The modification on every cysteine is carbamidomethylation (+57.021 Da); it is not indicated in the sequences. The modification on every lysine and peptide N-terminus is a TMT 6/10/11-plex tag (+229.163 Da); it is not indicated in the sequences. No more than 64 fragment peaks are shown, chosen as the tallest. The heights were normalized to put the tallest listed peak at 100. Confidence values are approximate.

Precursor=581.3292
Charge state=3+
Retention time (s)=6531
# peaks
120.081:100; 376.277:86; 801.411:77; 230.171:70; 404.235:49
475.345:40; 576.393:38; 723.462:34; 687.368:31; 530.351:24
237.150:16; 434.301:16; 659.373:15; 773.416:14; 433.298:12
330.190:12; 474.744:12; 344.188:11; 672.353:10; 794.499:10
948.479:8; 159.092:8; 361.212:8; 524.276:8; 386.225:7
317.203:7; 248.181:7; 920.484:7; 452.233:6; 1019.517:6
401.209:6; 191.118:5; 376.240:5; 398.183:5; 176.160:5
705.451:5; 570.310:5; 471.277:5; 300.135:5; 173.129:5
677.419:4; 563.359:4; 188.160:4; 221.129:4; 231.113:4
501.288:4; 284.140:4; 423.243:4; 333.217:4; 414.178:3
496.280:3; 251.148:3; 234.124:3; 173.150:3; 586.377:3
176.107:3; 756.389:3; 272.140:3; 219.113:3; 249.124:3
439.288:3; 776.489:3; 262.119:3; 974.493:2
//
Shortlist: {"SSPWNFAFTVK": 0.99}
Modifications: only the fixed ones
Chemical formula: C78[13C]8H126N16[15N]2O20
Precursor error: +3.0 ppm
Share of listed intensity explained: 75%
Bonds covered: 10 of 10
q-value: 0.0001
Precursor neutral mass: 1740.966 Da
Stretches of unproven order: none
Assignments: 120.081 [imm(F)]; 376.277 [y1]; 801.411 [b5]; 230.171 [intact tag]; 404.235 [b2]; 475.345 [y2]; 576.393 [y3]; 723.462 [y4]; 687.368 [b4]; 659.373 [a4]; 773.416 [a5]; 794.499 [y5]; 948.479 [b6]; 159.092 [imm(W)]; 386.225 [b2-H2O]; 317.203 [b1]; 920.484 [a6]; 1019.517 [b7]; 191.118 [FA-CO internal]; 376.240 [a2]; 398.183 [PWN internal]; 705.451 [y4-H2O]; 221.129 [FT-CO internal]; 231.113 [FT-H2O internal]; 501.288 [b3]; 284.140 [PW internal]; 234.124 [NF-CO internal]; 219.113 [FA internal]; 249.124 [FT internal]; 776.489 [y5-H2O]; 262.119 [NF internal]

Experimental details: Taxon: Mus musculus. Sample details: material: spinal cord, Triton X-100 insoluble fraction; extract: 0.5% Triton X-100 insoluble fraction. Enzyme used for proteolysis: trypsin. Instrument for these spectra: Orbitrap Fusion Lumos.